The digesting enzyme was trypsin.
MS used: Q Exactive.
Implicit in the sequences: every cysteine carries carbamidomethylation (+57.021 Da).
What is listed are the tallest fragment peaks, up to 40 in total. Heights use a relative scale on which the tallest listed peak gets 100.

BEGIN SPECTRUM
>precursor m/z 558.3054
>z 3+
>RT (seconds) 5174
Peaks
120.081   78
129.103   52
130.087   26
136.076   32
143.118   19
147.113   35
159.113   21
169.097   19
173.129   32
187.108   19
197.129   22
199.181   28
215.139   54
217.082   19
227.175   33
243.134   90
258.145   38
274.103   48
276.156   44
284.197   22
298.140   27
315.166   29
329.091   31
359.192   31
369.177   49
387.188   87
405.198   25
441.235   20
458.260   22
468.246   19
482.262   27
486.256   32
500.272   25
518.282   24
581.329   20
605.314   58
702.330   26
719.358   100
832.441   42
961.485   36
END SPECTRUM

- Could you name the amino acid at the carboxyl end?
  Lysine, symbol K.

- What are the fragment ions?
  * 147.113 = y1
* 276.156 = y2
* 405.198 = y3
* 518.282 = y4
* 605.314 = y5
* 719.358 = y6
* 832.441 = y7
* 961.485 = y8
* 187.108 = b2
* 486.256 = b5
* 129.103 = y1-H2O
* 130.087 = y1-NH3
* 258.145 = y2-H2O
* 387.188 = y3-H2O
* 500.272 = y4-H2O
* 702.330 = y6-NH3
* 169.097 = b2-H2O
* 298.140 = b3-H2O
* 468.246 = b5-H2O
* 581.329 = b6-H2O
* 159.113 = a2
* 458.260 = a5
* 199.181 = internal LL-CO
* 215.139 = internal LE-CO
* 217.082 = internal SE
* 227.175 = internal LL
* 243.134 = internal LE
* 274.103 = internal SEG
* 284.197 = internal GLL
* 315.166 = internal INS

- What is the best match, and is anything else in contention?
  VSEGLLLEINSLEEK (99%)

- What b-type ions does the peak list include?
  b2 and b5.

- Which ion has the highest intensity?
  m/z 719.358 is y6: the last 6 residues (NSLEEK), charge 1+.

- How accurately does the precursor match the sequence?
  The error is +0.8 ppm, given a calculated m/z of 558.3050.

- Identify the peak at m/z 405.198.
  Assignment for m/z 405.198: y3, i.e. the last 3 residues (EEK), charge 1+.